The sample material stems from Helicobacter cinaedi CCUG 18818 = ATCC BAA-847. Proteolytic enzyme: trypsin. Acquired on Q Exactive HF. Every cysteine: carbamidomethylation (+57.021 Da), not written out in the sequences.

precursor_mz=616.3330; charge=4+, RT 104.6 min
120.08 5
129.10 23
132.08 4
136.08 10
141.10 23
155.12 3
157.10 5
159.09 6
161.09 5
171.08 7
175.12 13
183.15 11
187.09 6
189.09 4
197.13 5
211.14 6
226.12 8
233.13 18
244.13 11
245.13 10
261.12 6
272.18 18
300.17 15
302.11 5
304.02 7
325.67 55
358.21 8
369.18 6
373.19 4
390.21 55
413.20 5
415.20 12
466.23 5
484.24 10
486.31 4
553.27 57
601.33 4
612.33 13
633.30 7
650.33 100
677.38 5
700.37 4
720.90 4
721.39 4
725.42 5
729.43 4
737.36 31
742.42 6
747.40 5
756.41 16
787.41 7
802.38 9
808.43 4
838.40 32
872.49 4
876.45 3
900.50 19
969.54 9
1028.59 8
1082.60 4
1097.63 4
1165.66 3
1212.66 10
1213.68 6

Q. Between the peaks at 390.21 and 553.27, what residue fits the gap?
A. A gap of 163.06 fits tyrosine (Y), residue mass 163.06.

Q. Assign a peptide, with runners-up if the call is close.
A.
- LWDKPFIKPLDSAITSPYGSAR (99%)

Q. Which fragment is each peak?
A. 650.33 [y6]; 553.27 [y5]; 390.21 [y4]; 325.67 [y6++]; 838.40 [y8]; 737.36 [y7]; 900.50 [b7]; 233.13 [PY-CO internal]; 272.18 [a2]; 756.41 [b13++]; 300.17 [b2]; 175.12 [y1]; 415.20 [b3]; 244.13 [DK internal]; 183.15 [PL-CO internal]; 245.13 [PF internal]; 136.08 [imm. Y]; 484.24 [PLDSA internal]; 358.21 [PFI internal]; 1028.59 [b8]; 633.30 [y6-NH3]; 787.41 [b6]; 171.08 [TS-H2O internal]; 211.14 [PL internal]; 159.09 [imm. W]; 369.18 [y7++]; 261.12 [PY internal]; 677.38 [b11++]; 302.11 [WD internal]; 413.20 [PLDS internal]; 161.09 [TS-CO internal]; 747.40 [b13-H2O++]; 120.08 [imm. F]; 486.31 [KPFI internal]; 189.09 [TS internal]; 721.39 [b12++ isotope]; 720.90 [b12++]; 373.19 [y4-NH3]

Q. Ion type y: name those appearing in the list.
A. y1, y4, y5, y6, y7 and y8.